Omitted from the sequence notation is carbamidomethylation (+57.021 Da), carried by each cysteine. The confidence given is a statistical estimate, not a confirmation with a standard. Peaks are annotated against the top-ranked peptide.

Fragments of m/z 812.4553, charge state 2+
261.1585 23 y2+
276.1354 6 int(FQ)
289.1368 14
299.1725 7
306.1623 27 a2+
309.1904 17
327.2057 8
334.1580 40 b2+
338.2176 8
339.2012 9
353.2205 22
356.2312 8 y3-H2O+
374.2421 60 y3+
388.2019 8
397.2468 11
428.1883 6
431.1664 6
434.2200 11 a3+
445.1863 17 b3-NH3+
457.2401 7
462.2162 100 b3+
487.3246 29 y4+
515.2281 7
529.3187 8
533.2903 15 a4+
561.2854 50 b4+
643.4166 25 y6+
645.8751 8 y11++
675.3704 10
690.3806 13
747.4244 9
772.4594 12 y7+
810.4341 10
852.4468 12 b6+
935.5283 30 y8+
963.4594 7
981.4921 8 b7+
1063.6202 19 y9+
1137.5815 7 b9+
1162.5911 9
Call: WFQVKYEGVILNK
ID confidence: near certain, 99%
Mods: none; Monoisotopic mass: 1622.8821 Da; Precursor mass error: +8.6 ppm; Bond coverage: 9 of 12; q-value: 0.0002; Protein: Predicted protein (F2CR61); Taxon: Hordeum vulgare; Precursor neutral mass: 1622.896 Da; Stretches of unproven order: W1-F2, G8-V9, N12-K13

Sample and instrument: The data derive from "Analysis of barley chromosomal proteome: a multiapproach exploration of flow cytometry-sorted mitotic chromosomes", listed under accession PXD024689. Taxon: Hordeum vulgare. Recorded for this sample: strain: Morex. Cleaved with trypsin. The instrument was maXis.